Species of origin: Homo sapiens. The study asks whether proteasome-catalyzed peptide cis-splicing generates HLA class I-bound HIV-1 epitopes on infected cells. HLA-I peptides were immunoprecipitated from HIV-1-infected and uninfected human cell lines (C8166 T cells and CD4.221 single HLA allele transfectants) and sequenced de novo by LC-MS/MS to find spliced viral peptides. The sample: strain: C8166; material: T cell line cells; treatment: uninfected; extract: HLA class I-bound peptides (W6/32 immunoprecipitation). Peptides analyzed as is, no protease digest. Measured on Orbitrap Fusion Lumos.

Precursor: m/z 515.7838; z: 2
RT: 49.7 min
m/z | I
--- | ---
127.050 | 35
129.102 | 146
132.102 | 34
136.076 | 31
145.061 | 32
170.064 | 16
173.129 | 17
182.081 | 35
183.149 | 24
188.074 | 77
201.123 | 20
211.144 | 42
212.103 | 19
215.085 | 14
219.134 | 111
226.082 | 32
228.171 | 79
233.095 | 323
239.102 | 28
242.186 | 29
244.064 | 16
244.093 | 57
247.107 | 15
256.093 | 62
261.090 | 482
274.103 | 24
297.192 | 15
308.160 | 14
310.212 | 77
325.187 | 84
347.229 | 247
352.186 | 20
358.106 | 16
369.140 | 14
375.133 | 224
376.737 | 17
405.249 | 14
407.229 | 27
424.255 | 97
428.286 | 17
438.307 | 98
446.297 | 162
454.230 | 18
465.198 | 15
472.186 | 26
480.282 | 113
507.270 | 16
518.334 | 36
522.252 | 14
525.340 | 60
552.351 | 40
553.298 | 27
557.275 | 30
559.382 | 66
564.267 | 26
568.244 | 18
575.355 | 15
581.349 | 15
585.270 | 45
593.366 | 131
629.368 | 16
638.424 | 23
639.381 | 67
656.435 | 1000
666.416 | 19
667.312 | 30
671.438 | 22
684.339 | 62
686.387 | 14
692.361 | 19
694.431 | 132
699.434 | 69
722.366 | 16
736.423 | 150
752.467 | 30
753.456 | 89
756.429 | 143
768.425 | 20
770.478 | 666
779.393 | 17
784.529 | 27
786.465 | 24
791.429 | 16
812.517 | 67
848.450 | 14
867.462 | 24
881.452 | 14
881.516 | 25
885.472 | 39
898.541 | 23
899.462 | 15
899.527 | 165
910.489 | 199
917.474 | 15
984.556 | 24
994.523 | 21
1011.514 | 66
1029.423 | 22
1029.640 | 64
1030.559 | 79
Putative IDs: {"MENPIVKSL": 0.99}
Molecular formula: C45H79N11O14S | Bond coverage: 8 of 8 | Residues whose order the peaks leave open: none
What each peak is: 132.102 y1 | 183.149 internal PI-28 | 201.123 y2-18 | 211.144 internal PI | 212.103 internal NP | 219.134 y2 | 226.082 internal EN-18 | 228.171 internal VK | 233.095 a2 | 244.093 internal EN | 261.090 b2 | 310.212 internal PIV | 325.187 internal NPI | 347.229 y3 | 358.106 b3-17 | 375.133 b3 | 376.737 y7-18(2+) | 424.255 internal NPIV | 428.286 y4-18 | 438.307 internal PIVK | 446.297 y4 | 454.230 internal ENPI | 472.186 b4 | 507.270 precursor-17(2+) | 525.340 internal PIVKS | 557.275 a5 | 559.382 y5 | 568.244 b5-17 | 585.270 b5 | 638.424 y6-18 | 656.435 y6 | 667.312 b6-17 | 684.339 b6 | 752.467 y7-18 | 753.456 y7-17 | 770.478 y7 | 881.452 b8-18 | 881.516 y8-18 | 899.462 b8 | 899.527 y8 | 1030.559 precursor